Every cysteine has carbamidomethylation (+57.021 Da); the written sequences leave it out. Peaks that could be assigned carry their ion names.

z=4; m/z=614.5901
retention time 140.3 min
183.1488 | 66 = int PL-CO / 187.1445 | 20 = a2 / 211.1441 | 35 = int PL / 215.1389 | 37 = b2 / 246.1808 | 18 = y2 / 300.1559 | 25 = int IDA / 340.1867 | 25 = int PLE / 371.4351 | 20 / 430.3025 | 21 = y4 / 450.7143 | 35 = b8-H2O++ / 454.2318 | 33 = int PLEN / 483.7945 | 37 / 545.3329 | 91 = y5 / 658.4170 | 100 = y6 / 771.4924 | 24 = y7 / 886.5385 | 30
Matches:
* LTPGHHM[Oxidation]QLTVPLENLIDALVK (prob. 0.90)
Mods: oxidation on M7 | Formula: C110H183N29O32S | Theoretical neutral mass: 2454.3305 Da | Precursor mass error: +0.3 ppm | Backbone bonds with an ion: 6 of 21 | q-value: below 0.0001 | Protein match: Glutaredoxin domain-containing protein (LOC100792650, I1JLD1) | Protein positions: 182-203 | Species: Glycine max | Observed mass: 2454.331 Da

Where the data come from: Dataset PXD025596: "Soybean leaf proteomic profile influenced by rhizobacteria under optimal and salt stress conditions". The sample was sourced from Glycine max. Conditions of this sample: material: leaf; setting: growth chamber, vermiculite; time: 28 days after planting. The digestion used trypsin. Analysis was carried out on Q Exactive HF.